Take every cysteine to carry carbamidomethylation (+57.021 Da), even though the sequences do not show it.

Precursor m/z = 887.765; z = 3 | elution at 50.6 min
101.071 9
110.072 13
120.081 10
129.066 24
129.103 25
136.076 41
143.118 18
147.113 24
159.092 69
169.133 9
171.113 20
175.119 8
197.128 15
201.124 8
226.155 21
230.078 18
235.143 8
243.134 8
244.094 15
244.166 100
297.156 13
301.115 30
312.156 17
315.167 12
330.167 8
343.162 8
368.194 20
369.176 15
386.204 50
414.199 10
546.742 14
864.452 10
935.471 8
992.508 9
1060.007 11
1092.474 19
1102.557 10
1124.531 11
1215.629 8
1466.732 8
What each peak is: 101.071 a2; 110.072 Imm-H; 129.066 b2; 129.103 y1-H2O; 136.076 Imm-Y; 143.118 int. GL-CO; 147.113 y1; 169.133 int. VP-CO; 171.113 int. GL; 197.128 int. VP; 226.155 y2-H2O; 230.078 int. GN[Deamidated]G; 243.134 int. LE; 244.094 b3; 244.166 y2; 301.115 b4; 312.156 int. LES-H2O; 330.167 int. LES; 343.162 int. GN[Deamidated]GL; 386.204 a5; 414.199 b5; 1060.007 y19++; 1102.557 y10; 1124.531 y20++; 1215.629 y11; 1466.732 y13
Call: AGN[Deamidated]GLESYTMAVNHLADLTTEEVPK - 90%
Formula: C114H181N29O42S; Monoisotopic mass: 2660.2640 Da; Cleavages seen: 10 of 24; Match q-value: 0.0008; Protein: Cystein proteinase inhibitor protein salarin (salarin, Q70SU8); Neutral mass: 2660.273 Da; Stretches of unproven order: A1-G2, S7-V12, N13-H14, A16-V23

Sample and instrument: Sampled organism(s): Salmo salar. Sample details: material: blood serum. Proteins were digested with trypsin. For these measurements the instrument was Q Exactive and fragmentation was done by HCD.